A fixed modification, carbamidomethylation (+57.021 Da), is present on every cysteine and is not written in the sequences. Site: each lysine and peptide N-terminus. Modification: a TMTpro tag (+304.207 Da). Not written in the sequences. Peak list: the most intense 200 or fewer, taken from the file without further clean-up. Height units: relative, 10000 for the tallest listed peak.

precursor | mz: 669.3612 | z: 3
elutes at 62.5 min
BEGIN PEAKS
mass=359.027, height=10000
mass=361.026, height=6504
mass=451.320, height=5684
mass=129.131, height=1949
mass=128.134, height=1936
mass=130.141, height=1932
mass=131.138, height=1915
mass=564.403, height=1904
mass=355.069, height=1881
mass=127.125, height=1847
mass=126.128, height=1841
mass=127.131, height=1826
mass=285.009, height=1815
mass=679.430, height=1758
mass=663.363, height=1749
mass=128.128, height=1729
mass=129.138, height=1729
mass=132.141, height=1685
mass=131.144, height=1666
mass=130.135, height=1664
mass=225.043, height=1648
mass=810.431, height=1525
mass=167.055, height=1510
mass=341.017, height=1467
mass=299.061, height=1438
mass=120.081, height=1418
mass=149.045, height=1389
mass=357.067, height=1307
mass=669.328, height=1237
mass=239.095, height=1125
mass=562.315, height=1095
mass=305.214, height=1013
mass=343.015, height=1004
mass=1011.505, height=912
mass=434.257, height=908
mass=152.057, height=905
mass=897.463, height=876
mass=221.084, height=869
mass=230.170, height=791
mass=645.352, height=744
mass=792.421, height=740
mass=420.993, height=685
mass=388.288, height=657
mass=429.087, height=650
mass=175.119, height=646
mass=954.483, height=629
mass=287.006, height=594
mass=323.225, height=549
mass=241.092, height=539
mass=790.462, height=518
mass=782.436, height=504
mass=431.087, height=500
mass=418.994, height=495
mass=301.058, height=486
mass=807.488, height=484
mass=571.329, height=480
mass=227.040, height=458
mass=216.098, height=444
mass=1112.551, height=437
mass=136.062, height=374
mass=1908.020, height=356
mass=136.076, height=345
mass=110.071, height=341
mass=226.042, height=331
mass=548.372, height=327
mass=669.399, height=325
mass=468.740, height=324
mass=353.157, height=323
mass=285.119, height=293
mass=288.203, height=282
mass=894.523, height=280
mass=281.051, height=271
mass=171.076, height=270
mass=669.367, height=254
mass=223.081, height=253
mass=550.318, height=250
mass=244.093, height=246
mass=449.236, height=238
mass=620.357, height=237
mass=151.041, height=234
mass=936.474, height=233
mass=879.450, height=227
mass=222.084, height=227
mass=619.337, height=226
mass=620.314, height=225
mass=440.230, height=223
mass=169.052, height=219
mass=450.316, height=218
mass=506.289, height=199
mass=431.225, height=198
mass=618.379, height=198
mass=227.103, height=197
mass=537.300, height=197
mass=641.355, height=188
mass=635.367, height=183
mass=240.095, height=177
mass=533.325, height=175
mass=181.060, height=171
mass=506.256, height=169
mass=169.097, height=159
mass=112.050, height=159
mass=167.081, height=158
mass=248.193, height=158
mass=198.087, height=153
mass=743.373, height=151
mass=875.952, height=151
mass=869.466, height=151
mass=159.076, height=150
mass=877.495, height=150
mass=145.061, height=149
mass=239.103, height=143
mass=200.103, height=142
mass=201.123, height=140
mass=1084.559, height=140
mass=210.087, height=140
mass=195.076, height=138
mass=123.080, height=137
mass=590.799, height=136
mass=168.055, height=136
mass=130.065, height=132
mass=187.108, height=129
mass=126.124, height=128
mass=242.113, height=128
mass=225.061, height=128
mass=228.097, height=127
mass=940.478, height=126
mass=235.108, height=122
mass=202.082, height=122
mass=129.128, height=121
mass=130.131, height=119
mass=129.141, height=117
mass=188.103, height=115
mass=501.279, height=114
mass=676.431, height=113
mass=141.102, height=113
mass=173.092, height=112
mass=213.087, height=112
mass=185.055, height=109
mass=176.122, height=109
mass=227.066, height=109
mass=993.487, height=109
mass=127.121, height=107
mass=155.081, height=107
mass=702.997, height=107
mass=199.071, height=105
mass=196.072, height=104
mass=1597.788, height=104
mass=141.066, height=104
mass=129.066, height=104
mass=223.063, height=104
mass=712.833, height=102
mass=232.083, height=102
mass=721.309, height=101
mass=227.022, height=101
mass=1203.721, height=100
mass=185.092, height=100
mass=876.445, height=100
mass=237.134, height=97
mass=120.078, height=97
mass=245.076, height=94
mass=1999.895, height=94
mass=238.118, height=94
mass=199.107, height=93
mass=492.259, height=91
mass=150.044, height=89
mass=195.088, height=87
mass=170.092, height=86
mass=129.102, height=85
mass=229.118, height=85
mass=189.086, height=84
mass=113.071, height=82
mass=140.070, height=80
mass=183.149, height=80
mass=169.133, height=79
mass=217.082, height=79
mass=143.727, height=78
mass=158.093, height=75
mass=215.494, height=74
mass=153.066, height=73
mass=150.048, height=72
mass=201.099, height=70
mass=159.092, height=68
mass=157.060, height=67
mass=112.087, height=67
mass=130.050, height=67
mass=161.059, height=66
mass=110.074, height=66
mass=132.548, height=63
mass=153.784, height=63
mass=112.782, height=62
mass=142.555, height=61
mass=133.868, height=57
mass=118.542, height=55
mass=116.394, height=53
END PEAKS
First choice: EQTFSGGTSQDIK (firm)
Mods: only the fixed ones; Molecular formula: C74[13C]14H142N18[15N]4O30; Calculated monoisotopic mass: 2005.0613 Da; Explained intensity: 44%; Taxon: Mus musculus
Interpreted peaks: y1 at 451.320, y2 at 564.403, y3 at 679.430, y4 at 807.488, y5 at 894.523, b1 at 434.257, b2 at 562.315, b3 at 663.363, b4 at 810.431, b5 at 897.463, b6 at 954.483, b7 at 1011.505, b8 at 1112.551, y4-NH3 at 790.462, y5-NH3 at 877.495, b3-H2O at 645.352, b4-H2O at 792.421, b5-H2O at 879.450, b6-H2O at 936.474, b7-H2O at 993.487, a3 at 635.367, a4 at 782.436, a5 at 869.466, a8 at 1084.559, GGT-H2O internal at 198.087, SGG internal at 202.082, GGT internal at 216.098, imm. F at 120.081, tag ion at 305.214, tag reporter at 126.124, tag reporter at 126.128, tag reporter at 127.121, tag reporter at 127.125, tag reporter at 127.131, tag reporter at 128.128, tag reporter at 128.134, tag reporter at 129.128, tag reporter at 129.131, tag reporter at 129.138, tag reporter at 129.141, tag reporter at 130.131, tag reporter at 130.135, tag reporter at 130.141, tag reporter at 131.138, tag reporter at 131.144, tag reporter at 132.141

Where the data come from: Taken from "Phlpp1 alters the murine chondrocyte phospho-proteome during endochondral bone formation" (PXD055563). This one is from Mus musculus. The digest was prepared with trypsin. The spectra were recorded on Orbitrap Fusion Lumos.